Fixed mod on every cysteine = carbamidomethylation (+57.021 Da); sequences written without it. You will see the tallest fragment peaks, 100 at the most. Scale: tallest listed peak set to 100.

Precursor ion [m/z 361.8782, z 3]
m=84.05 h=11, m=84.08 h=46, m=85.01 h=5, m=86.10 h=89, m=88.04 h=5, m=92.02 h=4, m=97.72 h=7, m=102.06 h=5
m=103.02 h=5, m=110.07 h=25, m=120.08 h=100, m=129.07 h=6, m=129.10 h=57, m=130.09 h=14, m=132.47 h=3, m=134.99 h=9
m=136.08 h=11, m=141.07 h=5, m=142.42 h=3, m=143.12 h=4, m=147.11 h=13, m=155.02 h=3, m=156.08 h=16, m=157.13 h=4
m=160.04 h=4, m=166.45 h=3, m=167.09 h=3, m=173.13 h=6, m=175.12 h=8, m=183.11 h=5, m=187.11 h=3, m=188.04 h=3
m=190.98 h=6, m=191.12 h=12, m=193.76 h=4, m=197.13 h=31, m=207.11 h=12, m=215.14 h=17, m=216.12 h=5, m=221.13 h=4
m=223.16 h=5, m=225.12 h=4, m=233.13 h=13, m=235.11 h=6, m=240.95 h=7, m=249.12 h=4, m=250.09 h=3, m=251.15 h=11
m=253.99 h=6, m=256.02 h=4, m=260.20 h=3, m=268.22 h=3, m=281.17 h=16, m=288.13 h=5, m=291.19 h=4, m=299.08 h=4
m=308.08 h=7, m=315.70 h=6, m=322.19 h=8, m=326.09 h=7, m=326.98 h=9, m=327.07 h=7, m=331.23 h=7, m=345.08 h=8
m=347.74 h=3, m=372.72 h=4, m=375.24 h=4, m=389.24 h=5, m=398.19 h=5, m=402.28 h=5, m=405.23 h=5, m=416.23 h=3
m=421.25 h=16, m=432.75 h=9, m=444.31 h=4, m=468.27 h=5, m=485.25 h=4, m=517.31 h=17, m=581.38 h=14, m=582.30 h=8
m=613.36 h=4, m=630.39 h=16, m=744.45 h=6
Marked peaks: y1+ +K at 147.11, y2+ +I at 260.20, y3+ +A at 331.23, y4+ +L at 444.31, y5+ +H at 581.38, y5++ at 291.19, y6+ +Y at 744.45, y6++ at 372.72, y7++ +P at 421.25, y7+++ at 281.17, y1-H2O+ at 129.10, y1-NH3+ at 130.09, b2-H2O+ at 225.12, a1+ at 102.06, a2+ at 215.14, internal HLA at 322.19, internal PYH at 398.19, internal YHLA at 485.25, imm(E-H2O) at 84.05, imm(K-NH3) at 84.08, imm(L/I) at 86.10, imm(H) at 110.07, imm(Y) at 136.08
Candidate: ELPYHLAIK - almost certain
PTMs: none | Calculated monoisotopic mass: 1082.6124 Da | Matched intensity: 44% | Cleavages seen: 7 of 8 | Order not shown by the fragments: E1-L2

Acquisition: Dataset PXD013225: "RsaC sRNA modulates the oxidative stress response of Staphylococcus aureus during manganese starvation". Species: Staphylococcus aureus. Sample details: material: cytoplasmic proteins; method: label-free nanoLC-MS/MS. Peptides were generated by digestion with trypsin.